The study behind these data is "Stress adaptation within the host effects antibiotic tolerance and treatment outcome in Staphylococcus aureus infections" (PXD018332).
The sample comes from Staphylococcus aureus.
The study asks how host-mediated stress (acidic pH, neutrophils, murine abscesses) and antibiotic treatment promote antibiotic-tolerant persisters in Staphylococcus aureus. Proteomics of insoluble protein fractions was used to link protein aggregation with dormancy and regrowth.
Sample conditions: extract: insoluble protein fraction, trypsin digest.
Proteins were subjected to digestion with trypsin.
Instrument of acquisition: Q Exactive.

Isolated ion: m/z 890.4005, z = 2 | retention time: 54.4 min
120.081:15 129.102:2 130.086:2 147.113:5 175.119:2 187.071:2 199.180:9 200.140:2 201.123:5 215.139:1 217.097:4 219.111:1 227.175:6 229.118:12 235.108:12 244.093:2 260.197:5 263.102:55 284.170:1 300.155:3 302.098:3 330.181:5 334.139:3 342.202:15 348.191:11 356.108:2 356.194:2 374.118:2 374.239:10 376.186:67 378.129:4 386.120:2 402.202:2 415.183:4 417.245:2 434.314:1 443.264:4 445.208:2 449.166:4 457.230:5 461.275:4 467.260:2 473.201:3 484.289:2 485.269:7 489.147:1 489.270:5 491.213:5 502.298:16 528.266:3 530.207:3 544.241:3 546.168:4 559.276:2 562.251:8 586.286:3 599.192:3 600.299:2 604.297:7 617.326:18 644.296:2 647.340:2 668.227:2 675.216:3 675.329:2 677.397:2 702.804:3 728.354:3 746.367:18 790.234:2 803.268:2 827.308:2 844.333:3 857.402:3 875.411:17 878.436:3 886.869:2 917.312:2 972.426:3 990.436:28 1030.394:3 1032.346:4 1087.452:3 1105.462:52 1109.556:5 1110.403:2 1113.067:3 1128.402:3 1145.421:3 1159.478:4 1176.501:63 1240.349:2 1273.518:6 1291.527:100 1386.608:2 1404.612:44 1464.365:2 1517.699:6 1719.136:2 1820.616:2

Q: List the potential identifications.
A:
  FDILDADDEEDQNLK: firm

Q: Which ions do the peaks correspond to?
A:
imm F: 120.081
y1-H2O+: 129.102
y1-NH3+: 130.086
y1+: 147.113
DA internal: 187.071
IL-CO internal: 199.180
DI-CO internal: 201.123
IL internal: 227.175
DI internal: 229.118
a2+: 235.108
DQ internal: 244.093
y2+: 260.197
b2+: 263.102
LDA internal: 300.155
DAD internal: 302.098
DIL internal: 342.202
a3+: 348.191
DEE-H2O internal: 356.108
QNL internal: 356.194
DEE internal: 374.118
y3+: 374.239
b3+: 376.186
LDAD internal: 415.183
DILD internal: 457.230
a4+: 461.275
y4-H2O+: 484.289
y4-NH3+: 485.269
DDEE internal: 489.147
b4+: 489.270
y4+: 502.298
b5-H2O+: 586.286
y5-NH3+: 600.299
b5+: 604.297
y5+: 617.326
a6+: 647.340
b6+: 675.329
y12++: 702.804
y6-H2O+: 728.354
y6+: 746.367
y7-H2O+: 857.402
y7+: 875.411
y8-H2O+: 972.426
y8+: 990.436
y9-H2O+: 1087.452
y9+: 1105.462
y10-NH3+: 1159.478
y10+: 1176.501
y11-H2O+: 1273.518
y11+: 1291.527
y12-H2O+: 1386.608
y12+: 1404.612
y13+: 1517.699

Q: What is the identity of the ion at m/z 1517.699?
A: Peak m/z 1517.699 -> y13+: the last 13 residues (ILDADDEEDQNLK), charge 1+.

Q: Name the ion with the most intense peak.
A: m/z 1291.527: y11+, the last 11 residues (DADDEEDQNLK), charge 1+.

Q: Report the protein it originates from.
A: Probable DNA-directed RNA polymerase subunit delta (rpoE, P66714), residues 98 to 112.

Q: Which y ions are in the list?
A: y1, y2, y3, y4, y5, y6, y7, y8, y9, y10, y11, y12 and y13.